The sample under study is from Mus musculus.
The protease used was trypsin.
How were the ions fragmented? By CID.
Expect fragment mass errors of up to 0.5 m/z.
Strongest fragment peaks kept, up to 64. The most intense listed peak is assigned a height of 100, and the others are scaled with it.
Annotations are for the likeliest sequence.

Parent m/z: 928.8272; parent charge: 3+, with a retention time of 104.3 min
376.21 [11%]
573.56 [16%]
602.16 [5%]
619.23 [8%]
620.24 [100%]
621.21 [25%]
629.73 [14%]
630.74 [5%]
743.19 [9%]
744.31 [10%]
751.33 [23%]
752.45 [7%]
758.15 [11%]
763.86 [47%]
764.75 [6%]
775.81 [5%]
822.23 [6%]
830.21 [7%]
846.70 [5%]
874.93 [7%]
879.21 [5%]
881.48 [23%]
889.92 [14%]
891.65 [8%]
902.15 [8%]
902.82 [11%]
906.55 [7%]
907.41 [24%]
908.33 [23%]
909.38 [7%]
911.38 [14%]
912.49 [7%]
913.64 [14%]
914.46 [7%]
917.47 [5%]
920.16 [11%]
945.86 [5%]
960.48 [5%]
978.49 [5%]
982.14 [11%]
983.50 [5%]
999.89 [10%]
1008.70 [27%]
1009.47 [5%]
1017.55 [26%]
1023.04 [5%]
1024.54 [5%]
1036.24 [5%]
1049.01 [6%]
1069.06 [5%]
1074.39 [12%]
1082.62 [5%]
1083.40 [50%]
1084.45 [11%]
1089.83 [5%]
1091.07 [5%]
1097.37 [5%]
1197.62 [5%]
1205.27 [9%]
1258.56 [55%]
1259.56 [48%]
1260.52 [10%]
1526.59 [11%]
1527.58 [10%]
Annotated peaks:
y3 +PFK[TMT6plex] 620.24
y4 +M 751.33
y5 +A 822.23
y11 1526.59
y11²⁺ 763.86
b9 1258.56
b9²⁺ 629.73
b13²⁺ 881.48
b15²⁺ +NS 982.14
b16²⁺ +A 1017.55
b17²⁺ +M 1083.40
b19²⁺ +PF 1205.27
y16-H2O²⁺ 1069.06
y1 or y4²⁺ 376.21
b11²⁺ or b5 743.19
b17-H2O²⁺ or b17-NH3²⁺ 1074.39
y3+i 621.21
y4+i 752.45
b9+i 1259.56
y11+i 1527.58
Putative peptide: [TMT6plex]-TSVLLSWEIPENYNSAMPFK[TMT6plex]
Confidence in the match: good, 90%
Other candidates: none
Modified residues: a TMT 6/10/11-plex tag on the N-terminus and a TMT 6/10/11-plex tag on K20 | Formula: C123[13C]8H200N26[15N]2O36S | Mass error: -0.4 ppm | Intensity explained: 57% | Backbone bonds with an ion: 6 of 19 | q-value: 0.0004 | Residues whose order the peaks leave open: T1-I9, P10-Y13, N14-S15, P18-F19